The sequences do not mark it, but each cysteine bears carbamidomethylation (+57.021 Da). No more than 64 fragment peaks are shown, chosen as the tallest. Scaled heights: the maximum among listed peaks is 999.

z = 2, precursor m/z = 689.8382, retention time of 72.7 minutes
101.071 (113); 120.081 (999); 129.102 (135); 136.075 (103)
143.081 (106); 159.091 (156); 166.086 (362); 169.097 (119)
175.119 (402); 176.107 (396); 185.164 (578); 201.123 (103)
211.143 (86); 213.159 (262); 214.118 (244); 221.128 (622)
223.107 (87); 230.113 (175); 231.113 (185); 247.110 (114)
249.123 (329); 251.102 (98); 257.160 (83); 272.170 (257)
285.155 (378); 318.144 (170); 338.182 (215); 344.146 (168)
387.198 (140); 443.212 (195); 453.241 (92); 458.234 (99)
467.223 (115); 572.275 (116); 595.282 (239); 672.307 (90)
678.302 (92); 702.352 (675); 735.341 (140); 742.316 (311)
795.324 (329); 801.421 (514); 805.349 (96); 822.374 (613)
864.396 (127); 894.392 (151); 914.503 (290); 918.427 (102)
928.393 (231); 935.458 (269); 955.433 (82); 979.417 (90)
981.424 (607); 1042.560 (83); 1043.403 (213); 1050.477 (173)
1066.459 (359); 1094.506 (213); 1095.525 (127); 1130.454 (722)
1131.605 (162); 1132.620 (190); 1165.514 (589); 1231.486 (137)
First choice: AAAAISVGDDGFER
Conf.: good
Mods: none | Elemental formula: C58H91N17O22 | Theoretical neutral mass: 1377.6525 Da | Precursor error: +6.8 ppm | Backbone bonds with an ion: 7 of 13 | Precursor neutral mass: 1377.662 Da | Order taken from the database: G8-E13
Annotated peaks: F immonium (120.081), b2 (143.081), y1 (175.119), b3 (214.118), a4 (257.160), b4 (285.155), y7 (795.324), y8 (894.392), y9 (981.424), y10 (1094.506)
Likely interfering peptide: VLDDISYNAPDR [z=2] - b2 (213.159), y3 (387.198), b4 (443.212), y4 (458.234), y5 (572.275), y6 (735.341), y7 (822.374), y8 (935.458), y9 (1050.477), y10 (1165.514)

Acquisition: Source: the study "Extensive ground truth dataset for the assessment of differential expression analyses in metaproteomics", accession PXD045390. The peptides come from proteins digested with trypsin. The instrument in this experiment was Orbitrap Exploris 480; ions were fragmented by HCD.